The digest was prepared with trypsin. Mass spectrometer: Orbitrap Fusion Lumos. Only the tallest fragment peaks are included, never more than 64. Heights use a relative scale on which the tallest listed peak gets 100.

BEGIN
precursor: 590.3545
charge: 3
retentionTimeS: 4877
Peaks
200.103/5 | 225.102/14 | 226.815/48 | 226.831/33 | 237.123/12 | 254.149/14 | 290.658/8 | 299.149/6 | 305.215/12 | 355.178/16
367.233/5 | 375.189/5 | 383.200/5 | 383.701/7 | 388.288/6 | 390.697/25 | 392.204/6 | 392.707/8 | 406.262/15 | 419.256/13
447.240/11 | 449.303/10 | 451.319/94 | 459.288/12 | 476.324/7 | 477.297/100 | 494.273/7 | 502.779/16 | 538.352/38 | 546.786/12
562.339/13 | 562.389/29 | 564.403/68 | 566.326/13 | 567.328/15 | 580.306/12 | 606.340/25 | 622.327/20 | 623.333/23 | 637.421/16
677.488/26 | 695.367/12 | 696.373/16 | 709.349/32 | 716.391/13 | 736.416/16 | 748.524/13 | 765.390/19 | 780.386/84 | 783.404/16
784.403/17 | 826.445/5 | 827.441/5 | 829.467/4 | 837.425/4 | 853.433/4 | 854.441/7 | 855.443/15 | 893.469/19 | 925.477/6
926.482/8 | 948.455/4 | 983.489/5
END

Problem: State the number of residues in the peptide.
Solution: Its length is 11 residues.

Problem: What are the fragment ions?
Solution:
451.319 y1 +K[TMTpro]
564.403 y2 +L
677.488 y3 +L
748.524 y4 +A
580.306 b3 +[TMTpro]-M[Oxidation]GA
709.349 b4 +E
780.386 b5 +A
893.469 b6 +I
716.391 b5-CH4SO
829.467 b6-CH4SO
305.215 intact tag

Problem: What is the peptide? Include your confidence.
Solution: [TMTpro]-M[Oxidation]GAEAIQALLK[TMTpro], very strong

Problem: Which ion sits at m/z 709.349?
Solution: m/z 709.349 is labelled b4, which refers to the first 4 residues (MGAE), charge 1+.

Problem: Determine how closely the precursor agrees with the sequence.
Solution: Taking 590.3544 as the calculated m/z, the error equals +0.2 ppm.

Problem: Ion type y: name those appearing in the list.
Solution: y1, y2, y3 and y4.